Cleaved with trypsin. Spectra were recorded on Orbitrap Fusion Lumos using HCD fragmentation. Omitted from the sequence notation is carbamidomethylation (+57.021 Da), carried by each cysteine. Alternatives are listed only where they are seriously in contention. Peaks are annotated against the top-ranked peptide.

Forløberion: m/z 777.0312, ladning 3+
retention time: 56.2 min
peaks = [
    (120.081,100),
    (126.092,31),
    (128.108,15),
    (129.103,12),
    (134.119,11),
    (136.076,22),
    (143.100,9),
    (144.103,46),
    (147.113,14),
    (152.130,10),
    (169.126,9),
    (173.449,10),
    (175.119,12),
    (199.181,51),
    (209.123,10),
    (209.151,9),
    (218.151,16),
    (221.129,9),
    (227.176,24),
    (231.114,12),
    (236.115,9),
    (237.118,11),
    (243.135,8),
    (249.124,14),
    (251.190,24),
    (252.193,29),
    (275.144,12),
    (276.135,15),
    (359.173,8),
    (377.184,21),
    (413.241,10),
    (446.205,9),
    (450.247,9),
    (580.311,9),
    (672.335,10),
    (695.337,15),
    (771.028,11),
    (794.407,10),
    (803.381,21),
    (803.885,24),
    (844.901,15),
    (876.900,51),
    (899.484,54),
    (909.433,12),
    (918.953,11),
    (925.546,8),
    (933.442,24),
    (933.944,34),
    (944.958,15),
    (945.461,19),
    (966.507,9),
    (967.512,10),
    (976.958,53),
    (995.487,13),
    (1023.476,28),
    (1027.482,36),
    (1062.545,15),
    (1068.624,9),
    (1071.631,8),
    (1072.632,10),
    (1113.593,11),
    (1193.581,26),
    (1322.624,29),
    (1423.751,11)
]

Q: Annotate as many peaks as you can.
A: immonium F = 120.081; y1-H2O = 129.103; immonium Y = 136.076; y1 = 147.113; y2 = 218.151; internal FT-CO = 221.129; internal FT-H2O = 231.114; internal IE = 243.135; internal FT = 249.124; b3 = 276.135; b4-H2O = 359.173; b4 = 377.184; b5-H2O = 446.205; y8++ = 450.247; y12++ = 672.335; prec-H2O+++ = 771.028; y14++ = 803.381; y14++ isotope = 803.885; y15-CH4SO++ = 844.901; y15++ = 876.900; y8 = 899.484; y16++ = 933.442; y16++ isotope = 933.944; y17-CH4SO++ = 944.958; y17-CH4SO++ isotope = 945.461; y17++ = 976.958; y18-CH4SO++ = 995.487; y18++ = 1027.482; y9 = 1062.545

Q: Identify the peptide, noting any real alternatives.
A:
- AGFTSIM(+15.99)FDGSHYPIEENVAK | 99%

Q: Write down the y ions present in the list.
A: y1, y2, y8, y9, y12, y14, y15, y16, y17 and y18.

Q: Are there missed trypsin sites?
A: Missed sites: 0.